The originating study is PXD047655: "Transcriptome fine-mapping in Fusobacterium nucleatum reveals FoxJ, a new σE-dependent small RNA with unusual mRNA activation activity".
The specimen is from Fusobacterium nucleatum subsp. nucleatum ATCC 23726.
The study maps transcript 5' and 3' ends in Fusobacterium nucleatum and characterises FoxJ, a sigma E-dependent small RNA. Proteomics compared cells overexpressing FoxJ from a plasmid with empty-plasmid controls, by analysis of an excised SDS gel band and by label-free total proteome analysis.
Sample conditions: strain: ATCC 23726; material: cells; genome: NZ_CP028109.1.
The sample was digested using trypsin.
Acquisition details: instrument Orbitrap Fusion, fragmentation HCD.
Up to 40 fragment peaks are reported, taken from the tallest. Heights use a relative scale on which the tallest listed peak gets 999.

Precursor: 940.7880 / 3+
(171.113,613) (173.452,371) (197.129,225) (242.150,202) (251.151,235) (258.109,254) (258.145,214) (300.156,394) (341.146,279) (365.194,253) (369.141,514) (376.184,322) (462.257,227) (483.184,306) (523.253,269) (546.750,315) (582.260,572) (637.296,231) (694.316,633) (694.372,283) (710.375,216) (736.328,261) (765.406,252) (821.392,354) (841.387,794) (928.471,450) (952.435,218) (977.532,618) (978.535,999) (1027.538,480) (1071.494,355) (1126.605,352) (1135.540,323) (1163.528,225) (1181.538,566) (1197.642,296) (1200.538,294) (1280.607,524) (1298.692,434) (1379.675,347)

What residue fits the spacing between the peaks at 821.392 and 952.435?
The distance between the peaks is 131.043, which fits the residue mass of methionine (M), 131.040.

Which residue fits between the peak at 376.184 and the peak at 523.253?
Gap of 147.069 observed, consistent with residue mass 147.068 for phenylalanine (F).

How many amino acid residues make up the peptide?
The peptide is 25 residues long.

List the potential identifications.
LHNIDNNMGTAVVIQEMVFGNFNDK
Match confidence: confident, 99%

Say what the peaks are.
841.387 is y7, 694.316 is y6, 171.113 is int AV, 1181.538 is b11, 1280.607 is b12, 1071.494 is y9, 821.392 is b7, 1379.675 is b13, 376.184 is y3, 546.750 is b10-H2O++, 1200.538 is y10, 523.253 is y4, 258.109 is int QE, 365.194 is b3, 251.151 is b2, 637.296 is y5, 1163.528 is b11-H2O, 952.435 is b8, 242.150 is int IQ

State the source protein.
Pyruvate, phosphate dikinase (ppdK, D5RDT8), residues 207 to 231.

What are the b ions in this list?
b2, b3, b7, b8, b11, b12 and b13.

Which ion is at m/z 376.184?
The peak at m/z 376.184 is assigned to y3, which represents the last 3 residues (NDK), charge 1+.

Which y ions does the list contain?
y3, y4, y5, y6, y7, y9 and y10.